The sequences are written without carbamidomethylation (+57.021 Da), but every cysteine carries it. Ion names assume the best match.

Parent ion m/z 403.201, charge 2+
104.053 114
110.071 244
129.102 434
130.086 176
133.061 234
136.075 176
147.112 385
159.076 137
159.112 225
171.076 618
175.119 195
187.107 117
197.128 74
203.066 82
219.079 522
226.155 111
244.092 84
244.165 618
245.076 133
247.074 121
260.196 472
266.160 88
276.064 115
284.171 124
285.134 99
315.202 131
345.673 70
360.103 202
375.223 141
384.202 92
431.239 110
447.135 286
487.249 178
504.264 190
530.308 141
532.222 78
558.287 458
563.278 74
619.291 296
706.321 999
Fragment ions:
- 147.112: y(1) +K
- 260.196: y(2) +L
- 375.223: y(3) +D
- 504.264: y(4) +E
- 619.291: y(5) +D
- 706.321: y(6) +S
- 187.107: b(2) +VS
- 129.102: y(1)-H2O
- 130.086: y(1)-NH3
- 159.112: a(2)
- 360.103: int. DED
- 447.135: int. SDED
Leading candidate: VSDEDLK
P(correct): 99%
Mods: none; Calculated mass: 804.3865 Da; Intensity explained: 43%; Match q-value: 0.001; Residues the ladder does not order: none

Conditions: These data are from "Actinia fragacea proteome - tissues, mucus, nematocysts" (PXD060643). The sample derives from Actinia fragacea. The digestion used trypsin. Instrument | Q Exactive HF.